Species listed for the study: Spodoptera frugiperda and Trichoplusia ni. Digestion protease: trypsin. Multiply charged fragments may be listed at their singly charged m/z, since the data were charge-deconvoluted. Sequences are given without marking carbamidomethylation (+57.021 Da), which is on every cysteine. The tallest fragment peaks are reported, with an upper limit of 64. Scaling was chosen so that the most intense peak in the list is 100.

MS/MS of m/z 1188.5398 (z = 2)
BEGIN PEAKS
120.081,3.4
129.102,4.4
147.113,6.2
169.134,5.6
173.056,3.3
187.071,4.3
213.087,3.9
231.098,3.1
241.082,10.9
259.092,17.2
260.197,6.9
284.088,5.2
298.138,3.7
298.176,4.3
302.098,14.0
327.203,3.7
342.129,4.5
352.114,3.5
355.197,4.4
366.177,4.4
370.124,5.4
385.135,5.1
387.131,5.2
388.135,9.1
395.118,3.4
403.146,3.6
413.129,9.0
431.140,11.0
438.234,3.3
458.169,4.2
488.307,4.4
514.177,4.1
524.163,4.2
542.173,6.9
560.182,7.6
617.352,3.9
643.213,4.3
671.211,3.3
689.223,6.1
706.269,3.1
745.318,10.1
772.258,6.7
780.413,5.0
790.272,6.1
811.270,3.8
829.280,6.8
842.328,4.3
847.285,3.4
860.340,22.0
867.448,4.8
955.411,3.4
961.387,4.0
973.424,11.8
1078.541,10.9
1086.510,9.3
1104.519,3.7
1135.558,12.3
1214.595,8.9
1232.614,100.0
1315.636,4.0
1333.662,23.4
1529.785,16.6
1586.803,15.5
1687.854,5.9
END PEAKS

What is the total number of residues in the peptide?
It contains 22 residues.

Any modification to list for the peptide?
Yep: deamidation on N1.

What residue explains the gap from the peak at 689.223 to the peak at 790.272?
A gap of 101.049 fits threonine (T), residue mass 101.048.

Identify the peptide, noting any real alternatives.
N(deam)GEEEETGPVTPGPNSYEDILK (prob. 99%)

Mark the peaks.
147.113 [y1], 260.197 [y2], 488.307 [y4], 617.352 [y5], 780.413 [y6], 867.448 [y7], 1078.541 [y9], 1135.558 [y10], 1232.614 [y11], 1333.662 [y12], 1529.785 [y14], 1586.803 [y15], 1687.854 [y16], 173.056 [b2], 302.098 [b3], 431.140 [b4], 560.182 [b5], 689.223 [b6], 790.272 [b7], 129.102 [y1-H2O], 1214.595 [y11-H2O], 284.088 [b3-H2O], 413.129 [b4-H2O], 542.173 [b5-H2O], 671.211 [b6-H2O], 772.258 [b7-H2O], 829.280 [b8-H2O], 403.146 [a4], 187.071 [int(GE)], 213.087 [int(ET-H2O)], 231.098 [int(ET)], 241.082 [int(EE-H2O)], 259.092 [int(EE)], 298.176 [int(PVT)], 355.197 [int(TGPV)], 366.177 [int(PGPN)], 370.124 [int(EEE-H2O)], 388.135 [int(EEE)], 706.269 [int(PNSYED)]

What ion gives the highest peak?
Assignment for m/z 1232.614: y11, i.e. the last 11 residues (PGPNSYEDILK), charge 1+.